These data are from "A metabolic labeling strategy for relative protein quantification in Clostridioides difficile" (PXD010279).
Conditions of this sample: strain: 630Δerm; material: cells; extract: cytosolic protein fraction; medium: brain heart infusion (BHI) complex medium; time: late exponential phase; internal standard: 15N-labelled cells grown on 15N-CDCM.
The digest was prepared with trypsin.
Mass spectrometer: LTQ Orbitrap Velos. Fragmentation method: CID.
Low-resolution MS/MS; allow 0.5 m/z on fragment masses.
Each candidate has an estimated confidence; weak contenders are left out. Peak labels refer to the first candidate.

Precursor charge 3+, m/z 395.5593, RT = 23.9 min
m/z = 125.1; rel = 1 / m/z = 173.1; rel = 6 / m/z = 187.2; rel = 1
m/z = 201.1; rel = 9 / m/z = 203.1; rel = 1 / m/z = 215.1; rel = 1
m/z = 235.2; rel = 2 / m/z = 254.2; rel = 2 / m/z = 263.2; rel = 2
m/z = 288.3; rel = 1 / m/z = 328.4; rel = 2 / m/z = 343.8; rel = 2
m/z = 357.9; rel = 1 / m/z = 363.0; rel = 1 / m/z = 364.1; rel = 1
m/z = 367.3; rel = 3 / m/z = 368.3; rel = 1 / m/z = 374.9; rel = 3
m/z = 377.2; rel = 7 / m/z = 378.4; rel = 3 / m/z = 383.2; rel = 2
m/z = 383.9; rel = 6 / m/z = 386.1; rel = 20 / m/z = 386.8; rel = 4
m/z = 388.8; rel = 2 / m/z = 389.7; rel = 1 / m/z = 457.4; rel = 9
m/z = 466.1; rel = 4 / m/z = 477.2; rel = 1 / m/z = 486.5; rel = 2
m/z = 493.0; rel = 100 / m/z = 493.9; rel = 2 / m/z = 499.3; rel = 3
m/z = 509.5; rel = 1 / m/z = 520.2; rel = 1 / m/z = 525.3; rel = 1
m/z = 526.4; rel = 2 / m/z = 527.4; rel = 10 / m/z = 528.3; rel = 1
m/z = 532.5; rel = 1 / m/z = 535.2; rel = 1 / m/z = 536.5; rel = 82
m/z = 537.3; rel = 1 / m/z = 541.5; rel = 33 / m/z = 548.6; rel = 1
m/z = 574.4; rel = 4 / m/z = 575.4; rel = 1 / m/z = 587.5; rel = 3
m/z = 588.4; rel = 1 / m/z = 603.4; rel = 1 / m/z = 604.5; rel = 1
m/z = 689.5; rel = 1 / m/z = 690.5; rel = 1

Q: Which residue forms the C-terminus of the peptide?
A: Lysine (K).

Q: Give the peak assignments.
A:
499.3 → y5
457.4 → y8 2+
493.0 → y9 2+
536.5 → y10 2+
201.1 → b2
527.4 → y10-H2O 2+
173.1 → a2

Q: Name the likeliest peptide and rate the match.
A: LSAEERPVVGK 0.99

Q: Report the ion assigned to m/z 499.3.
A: m/z 499.3 = y5; the last 5 residues (PVVGK), charge 1+.

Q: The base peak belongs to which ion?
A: m/z 493.0: y9 2+, the last 9 residues (AEERPVVGK), charge 2+.

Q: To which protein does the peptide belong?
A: Phenylalanine--tRNA ligase alpha subunit (pheS, Q189P4), residues 49 to 59.

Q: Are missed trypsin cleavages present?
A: There are none.